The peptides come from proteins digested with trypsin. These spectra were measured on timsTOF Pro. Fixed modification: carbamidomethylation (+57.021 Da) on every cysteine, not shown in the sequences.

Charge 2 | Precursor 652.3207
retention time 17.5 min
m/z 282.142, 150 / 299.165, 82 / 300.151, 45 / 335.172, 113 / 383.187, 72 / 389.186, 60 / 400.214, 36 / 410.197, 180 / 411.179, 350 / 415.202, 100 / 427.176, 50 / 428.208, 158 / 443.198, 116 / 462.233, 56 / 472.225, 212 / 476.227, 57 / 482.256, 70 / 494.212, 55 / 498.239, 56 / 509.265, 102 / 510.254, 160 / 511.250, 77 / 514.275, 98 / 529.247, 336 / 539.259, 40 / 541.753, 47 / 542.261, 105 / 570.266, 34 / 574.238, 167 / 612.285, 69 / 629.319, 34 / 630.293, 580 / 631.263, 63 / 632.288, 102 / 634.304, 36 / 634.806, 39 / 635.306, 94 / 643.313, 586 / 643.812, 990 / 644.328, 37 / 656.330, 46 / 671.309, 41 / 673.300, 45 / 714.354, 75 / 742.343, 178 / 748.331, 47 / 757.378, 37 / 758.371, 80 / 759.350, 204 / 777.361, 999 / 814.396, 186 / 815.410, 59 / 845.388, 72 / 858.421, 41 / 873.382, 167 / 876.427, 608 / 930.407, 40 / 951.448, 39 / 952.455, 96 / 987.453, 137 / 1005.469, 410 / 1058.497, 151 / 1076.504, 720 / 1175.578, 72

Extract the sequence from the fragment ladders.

Precursor (2+) at m/z 652.3207: neutral mass 1302.627 Da.

y ladder, starting at 19.018 for water plus a proton, read from the C-terminus:
y 335.172: +316.154 = an unassigned stretch
y 472.225: +137.053 = H
y 529.247: +57.022 = G
y 630.293: +101.046 = T
y 777.361: +147.068 = F
y 876.427: +99.066 = V
y 1005.469: +129.042 = E
y 1076.504: +71.035 = A
y 1175.578: +99.074 = V
How far from the last y ion to MH+? 128.06 = Q

Start at 1.007 (a proton) and follow the b series from the N-terminus:
b 299.165: +298.158 = an unassigned stretch
b 428.208: +129.043 = E

From these steps alone: QVAEVFTGH(316.154 Da).

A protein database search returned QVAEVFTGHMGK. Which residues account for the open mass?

316.154: MGK, 316.157 by calculation
Calculated mass 1302.639 Da; observed 1302.627 Da.

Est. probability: 99%
Matched peaks: 335.172 -> y3 | 472.225 -> y4 | 529.247 -> y5 | 630.293 -> y6 | 777.361 -> y7 | 389.186 -> y7(2+) | 876.427 -> y8 | 1005.469 -> y9 | 1076.504 -> y10 | 1175.578 -> y11 | 299.165 -> b3 | 428.208 -> b4 | 612.285 -> y6-H2O | 759.350 -> y7-H2O | 858.421 -> y8-H2O | 987.453 -> y9-H2O | 1058.497 -> y10-H2O | 282.142 -> b3-NH3 | 410.197 -> b4-H2O | 411.179 -> b4-NH3 | 509.265 -> b5-H2O | 510.254 -> b5-NH3 | 656.330 -> b6-H2O | 757.378 -> b7-H2O | 814.396 -> b8-H2O | 951.448 -> b9-H2O | 476.227 -> b9-H2O(2+) | 541.753 -> b10-H2O(2+) | 570.266 -> b11-H2O(2+) | 400.214 -> a4 | 643.313 -> prec-H2O(2+) | 300.151 -> int(VAE) | 443.198 -> int(FTGH)